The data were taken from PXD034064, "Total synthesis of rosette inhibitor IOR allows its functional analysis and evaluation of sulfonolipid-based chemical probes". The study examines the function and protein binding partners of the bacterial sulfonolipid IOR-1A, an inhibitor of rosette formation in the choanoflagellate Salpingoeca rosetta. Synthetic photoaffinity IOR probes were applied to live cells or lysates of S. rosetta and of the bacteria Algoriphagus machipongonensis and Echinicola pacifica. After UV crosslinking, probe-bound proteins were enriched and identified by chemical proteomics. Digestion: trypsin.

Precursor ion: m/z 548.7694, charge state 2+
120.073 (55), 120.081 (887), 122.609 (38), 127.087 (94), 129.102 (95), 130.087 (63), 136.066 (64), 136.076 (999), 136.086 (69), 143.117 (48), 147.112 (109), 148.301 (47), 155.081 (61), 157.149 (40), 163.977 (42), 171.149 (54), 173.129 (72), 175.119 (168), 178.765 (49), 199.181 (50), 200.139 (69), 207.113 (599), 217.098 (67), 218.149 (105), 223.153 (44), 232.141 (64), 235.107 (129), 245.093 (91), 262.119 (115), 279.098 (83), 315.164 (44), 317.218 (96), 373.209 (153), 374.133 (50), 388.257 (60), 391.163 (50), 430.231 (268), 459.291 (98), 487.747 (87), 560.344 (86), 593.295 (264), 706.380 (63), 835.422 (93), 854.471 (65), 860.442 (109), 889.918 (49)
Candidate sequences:
1. FNELYGPEK (0.99)
Mods: none
Calculated mass: 1095.5237 Da
Mass error: +0.5 ppm
Intensity explained: 57%
Backbone bonds with an ion: 6 of 8
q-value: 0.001
Protein: Myosin VIIa (PTSG_00762, F2TXE3)
Observed mass: 1095.524 Da
Fragment ions:
147.112 y1
373.209 y3
430.231 y4
593.295 y5
706.380 y6
835.422 y7
262.119 b2
391.163 b3
129.102 y1-H2O
130.087 y1-NH3
245.093 b2-NH3
374.133 b3-NH3
127.087 int GP-CO
155.081 int GP
120.081 imm. F
136.076 imm. Y